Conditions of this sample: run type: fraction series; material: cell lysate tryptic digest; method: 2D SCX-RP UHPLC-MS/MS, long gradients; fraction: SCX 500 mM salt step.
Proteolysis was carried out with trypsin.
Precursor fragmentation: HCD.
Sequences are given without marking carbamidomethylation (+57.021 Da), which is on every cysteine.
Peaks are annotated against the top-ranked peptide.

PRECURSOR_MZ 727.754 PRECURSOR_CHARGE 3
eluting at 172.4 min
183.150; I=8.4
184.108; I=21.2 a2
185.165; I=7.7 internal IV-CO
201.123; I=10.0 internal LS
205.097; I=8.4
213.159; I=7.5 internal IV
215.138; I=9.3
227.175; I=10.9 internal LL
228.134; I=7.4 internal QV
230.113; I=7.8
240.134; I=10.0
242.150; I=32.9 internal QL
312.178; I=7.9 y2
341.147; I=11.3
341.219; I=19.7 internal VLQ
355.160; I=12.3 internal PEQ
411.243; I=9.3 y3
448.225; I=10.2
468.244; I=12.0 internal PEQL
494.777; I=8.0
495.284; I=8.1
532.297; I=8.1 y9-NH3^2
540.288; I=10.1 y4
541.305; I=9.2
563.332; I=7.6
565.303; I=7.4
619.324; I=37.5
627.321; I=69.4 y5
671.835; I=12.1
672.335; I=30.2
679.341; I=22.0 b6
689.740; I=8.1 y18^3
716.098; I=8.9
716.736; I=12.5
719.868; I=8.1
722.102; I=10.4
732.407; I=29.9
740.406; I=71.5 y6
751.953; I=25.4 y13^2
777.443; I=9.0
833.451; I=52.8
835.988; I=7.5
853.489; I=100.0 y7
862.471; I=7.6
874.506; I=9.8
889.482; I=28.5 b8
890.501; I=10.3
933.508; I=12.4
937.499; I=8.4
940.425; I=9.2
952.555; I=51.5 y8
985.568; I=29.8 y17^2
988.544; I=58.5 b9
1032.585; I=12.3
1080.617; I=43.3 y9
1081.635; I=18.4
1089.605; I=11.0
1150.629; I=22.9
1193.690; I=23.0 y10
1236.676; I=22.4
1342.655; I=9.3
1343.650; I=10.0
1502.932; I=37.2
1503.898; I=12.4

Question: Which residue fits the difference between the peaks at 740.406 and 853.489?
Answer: Here the gap is 113.083, a match for leucine or isoleucine (L/I) with its residue mass of 113.084.

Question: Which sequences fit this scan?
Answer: NPPEQLPIVLQVLLSQ[+0.9840]VHR (99%)